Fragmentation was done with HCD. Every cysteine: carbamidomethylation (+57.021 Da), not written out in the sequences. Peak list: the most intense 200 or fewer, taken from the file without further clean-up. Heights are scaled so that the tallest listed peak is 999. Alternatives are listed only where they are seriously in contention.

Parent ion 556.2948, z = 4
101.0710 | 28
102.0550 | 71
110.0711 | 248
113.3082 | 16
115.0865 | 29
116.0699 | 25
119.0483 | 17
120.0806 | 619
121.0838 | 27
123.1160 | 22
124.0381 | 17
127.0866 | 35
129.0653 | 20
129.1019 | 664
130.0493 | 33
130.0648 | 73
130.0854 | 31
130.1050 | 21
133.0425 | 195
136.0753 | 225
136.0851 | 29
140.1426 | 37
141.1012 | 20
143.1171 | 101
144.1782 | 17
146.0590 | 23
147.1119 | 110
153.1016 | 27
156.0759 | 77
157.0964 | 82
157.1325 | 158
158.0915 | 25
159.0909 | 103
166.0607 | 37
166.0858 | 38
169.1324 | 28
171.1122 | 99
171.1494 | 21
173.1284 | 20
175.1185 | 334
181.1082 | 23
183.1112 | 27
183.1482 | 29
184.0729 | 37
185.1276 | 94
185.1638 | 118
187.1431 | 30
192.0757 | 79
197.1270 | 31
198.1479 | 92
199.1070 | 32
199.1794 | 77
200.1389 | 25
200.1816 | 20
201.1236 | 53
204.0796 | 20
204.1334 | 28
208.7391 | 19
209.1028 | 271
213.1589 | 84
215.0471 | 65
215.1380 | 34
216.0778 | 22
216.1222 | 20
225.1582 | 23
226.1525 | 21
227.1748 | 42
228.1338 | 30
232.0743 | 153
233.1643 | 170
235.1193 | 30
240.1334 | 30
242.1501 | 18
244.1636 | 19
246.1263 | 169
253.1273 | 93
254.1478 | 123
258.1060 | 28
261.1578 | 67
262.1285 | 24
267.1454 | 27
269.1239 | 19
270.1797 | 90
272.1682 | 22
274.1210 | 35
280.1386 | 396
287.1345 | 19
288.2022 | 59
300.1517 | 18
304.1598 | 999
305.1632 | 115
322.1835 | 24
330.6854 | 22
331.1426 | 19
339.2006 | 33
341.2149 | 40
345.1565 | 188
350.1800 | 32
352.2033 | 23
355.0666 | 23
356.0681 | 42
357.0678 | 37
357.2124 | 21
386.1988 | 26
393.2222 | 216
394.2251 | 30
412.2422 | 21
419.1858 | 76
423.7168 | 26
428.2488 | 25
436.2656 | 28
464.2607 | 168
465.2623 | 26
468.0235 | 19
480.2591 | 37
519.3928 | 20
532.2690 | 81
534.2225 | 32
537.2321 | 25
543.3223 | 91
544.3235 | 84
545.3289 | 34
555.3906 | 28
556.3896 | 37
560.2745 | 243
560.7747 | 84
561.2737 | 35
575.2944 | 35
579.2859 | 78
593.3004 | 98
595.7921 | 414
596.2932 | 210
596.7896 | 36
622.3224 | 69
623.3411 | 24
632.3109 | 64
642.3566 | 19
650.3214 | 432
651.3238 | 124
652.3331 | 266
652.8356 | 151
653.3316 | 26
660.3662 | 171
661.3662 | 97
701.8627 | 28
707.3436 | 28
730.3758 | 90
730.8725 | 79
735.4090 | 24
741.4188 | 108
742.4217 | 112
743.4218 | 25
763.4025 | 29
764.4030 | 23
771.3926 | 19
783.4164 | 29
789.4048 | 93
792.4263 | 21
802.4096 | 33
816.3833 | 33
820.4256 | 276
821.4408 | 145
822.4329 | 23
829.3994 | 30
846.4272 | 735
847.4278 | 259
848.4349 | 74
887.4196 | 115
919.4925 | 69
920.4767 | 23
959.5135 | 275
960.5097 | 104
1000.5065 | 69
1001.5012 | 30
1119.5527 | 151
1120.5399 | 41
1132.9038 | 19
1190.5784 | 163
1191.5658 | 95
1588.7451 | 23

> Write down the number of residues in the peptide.
It has 21 residues.

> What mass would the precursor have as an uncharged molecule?
By the relation M = (m/z − 1.00728) × 4, M is 2221.150 Da.

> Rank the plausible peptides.
* AHALAEGLGVIACIGEKLDER (confidence 99%)

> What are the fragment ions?
102.0550 immonium E, 110.0711 immonium H, 129.1019 GV-CO internal, 133.0425 immonium C(cam), 143.1171 GL-CO internal, 157.0964 GV internal, 157.1325 AL-CO internal, 158.0915 y1-NH3, 171.1122 GL internal, 175.1185 y1, 181.1082 a2, 185.1276 AL internal, 185.1638 VI-CO internal, 204.0796 AC-CO internal, 209.1028 b2, 213.1589 VI internal, 228.1338 GLG internal, 232.0743 AC internal, 246.1263 CI-CO internal, 258.1060 AEG internal, 262.1285 b3-H2O, 270.1797 LGV internal, 274.1210 CI internal, 280.1386 b3, 287.1345 y2-NH3, 300.1517 EGL internal, 304.1598 y2, 305.1632 y2 isotope, 322.1835 HAL internal, 330.6854 y5^2, 331.1426 CIG internal, 341.2149 GVIA internal, 345.1565 IAC internal, 357.2124 KLD internal, 386.1988 y6-H2O^2, 393.2222 b4, 394.2251 b4 isotope, 419.1858 y3, 423.7168 y7^2, 428.2488 IGEK internal, 436.2656 a5, 464.2607 b5, 465.2623 b5 isotope, 480.2591 y8^2, 532.2690 y4, 560.2745 y9^2, 560.7747 y9^2 isotope, 561.2737 y9^2 2nd isotope, 575.2944 b6-H2O, 593.3004 b6, 595.7921 y10^2, 596.2932 y10^2 isotope, 596.7896 y10^2 2nd isotope, 622.3224 a7, 632.3109 b7-H2O, 642.3566 y5-H2O, 650.3214 b7, 651.3238 b7 isotope, 652.3331 y11^2, 652.8356 y11^2 isotope, 653.3316 y11^2 2nd isotope, 660.3662 y5, 661.3662 y5 isotope, 701.8627 y12^2, 730.3758 y13^2, 730.8725 y13^2 isotope, 735.4090 a8, 763.4025 b8, 764.4030 b8 isotope, 771.3926 y6-H2O, 789.4048 y6, 792.4263 a9, 802.4096 b9-H2O, 820.4256 b9, 829.3994 y7-NH3, 846.4272 y7, 847.4278 y7 isotope, 848.4349 y7 2nd isotope, 919.4925 b10, 959.5135 y8, 960.5097 y8 isotope, 1190.5784 y10

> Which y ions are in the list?
y1, y2, y3, y4, y5, y6, y7, y8, y9, y10, y11, y12 and y13.

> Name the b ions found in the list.
b2, b3, b4, b5, b6, b7, b8, b9 and b10.

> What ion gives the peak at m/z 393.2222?
Identity of m/z 393.2222: b4 - the first 4 residues (AHAL), charge 1+.

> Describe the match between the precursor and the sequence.
Error -1.1 ppm vs. calculated m/z 556.2954.